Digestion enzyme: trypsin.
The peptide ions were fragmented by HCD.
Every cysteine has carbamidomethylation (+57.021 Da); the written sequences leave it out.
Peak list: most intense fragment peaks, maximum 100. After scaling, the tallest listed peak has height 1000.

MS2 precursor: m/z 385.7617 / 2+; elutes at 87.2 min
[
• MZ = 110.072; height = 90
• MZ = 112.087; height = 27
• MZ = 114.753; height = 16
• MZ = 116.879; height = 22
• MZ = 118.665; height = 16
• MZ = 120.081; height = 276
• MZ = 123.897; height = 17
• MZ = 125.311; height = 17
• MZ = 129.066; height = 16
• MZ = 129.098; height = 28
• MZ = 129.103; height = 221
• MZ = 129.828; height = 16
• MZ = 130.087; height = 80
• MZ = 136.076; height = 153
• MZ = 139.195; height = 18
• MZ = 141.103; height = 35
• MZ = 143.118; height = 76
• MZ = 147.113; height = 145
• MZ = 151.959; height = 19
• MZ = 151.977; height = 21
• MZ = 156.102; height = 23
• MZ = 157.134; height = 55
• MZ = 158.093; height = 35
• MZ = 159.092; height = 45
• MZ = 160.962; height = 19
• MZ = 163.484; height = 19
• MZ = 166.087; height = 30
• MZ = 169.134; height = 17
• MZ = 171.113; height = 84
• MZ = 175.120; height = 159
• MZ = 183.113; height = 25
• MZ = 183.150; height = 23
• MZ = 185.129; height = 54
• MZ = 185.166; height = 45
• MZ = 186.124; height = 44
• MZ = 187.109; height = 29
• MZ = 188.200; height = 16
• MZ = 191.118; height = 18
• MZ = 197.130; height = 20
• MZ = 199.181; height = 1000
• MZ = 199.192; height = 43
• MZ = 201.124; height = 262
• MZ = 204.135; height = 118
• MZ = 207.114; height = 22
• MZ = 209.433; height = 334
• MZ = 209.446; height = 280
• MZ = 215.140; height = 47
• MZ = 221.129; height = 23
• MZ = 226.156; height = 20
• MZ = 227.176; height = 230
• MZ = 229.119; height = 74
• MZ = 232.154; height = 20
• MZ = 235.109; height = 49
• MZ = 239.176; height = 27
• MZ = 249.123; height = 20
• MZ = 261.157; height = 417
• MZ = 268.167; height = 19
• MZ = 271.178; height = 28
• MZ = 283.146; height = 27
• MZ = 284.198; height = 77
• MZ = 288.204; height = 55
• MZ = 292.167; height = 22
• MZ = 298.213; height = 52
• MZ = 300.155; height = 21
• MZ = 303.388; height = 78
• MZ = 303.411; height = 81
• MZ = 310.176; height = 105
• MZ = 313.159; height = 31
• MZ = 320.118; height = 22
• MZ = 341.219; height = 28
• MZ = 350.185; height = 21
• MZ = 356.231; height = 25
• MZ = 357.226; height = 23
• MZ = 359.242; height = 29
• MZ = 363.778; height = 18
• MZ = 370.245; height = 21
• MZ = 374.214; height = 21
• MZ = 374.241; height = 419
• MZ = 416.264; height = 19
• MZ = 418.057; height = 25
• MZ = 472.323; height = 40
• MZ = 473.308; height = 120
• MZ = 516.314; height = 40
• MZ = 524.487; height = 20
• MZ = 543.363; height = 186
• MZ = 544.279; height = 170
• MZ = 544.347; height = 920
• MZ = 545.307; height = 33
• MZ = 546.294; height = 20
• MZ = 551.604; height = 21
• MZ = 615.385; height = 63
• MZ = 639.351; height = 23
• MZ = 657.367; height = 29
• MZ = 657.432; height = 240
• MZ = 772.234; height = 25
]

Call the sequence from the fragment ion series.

For precursor m/z 385.7617 and charge 2+: neutral mass 769.509 Da.

Reading from the C-terminal end, the y series starts at water plus a proton (19.018):
y1 147.113: +128.095 = K
y2 204.135: +57.022 = G
y3 261.157: +57.022 = G
y4 374.241: +113.084 = L/I
y5 473.308: +99.067 = V
y6 544.347: +71.039 = A
y7 657.432: +113.085 = L/I
What is left from the last y ion to MH+: 113.08 = L/I

Series: b; read from: N-terminus; start: a proton (1.007):
b2 227.176: +226.169 = perhaps L/I + L/I
b3 298.213: +71.037 = A

LLAVLGGK matches; calculated mass 769.506 Da. The steps do not tell L from I, so the letters chosen there are not shown by the ladders.

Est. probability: 99%
Assigned peaks: [(129.103, "y1-H2O"), (130.087, "y1-NH3"), (143.118, "internal-AV-CO"), (147.113, "y1"), (157.134, "internal-LA-CO"), (171.113, "internal-AV"), (185.129, "internal-LA"), (186.124, "y2-H2O"), (187.109, "y2-NH3"), (199.181, "a2"), (204.135, "y2"), (227.176, "b2"), (261.157, "y3"), (284.198, "internal-LAV"), (298.213, "b3"), (341.219, "internal-AVLG"), (356.231, "y4-H2O"), (374.241, "y4"), (473.308, "y5"), (544.347, "y6"), (657.432, "y7")]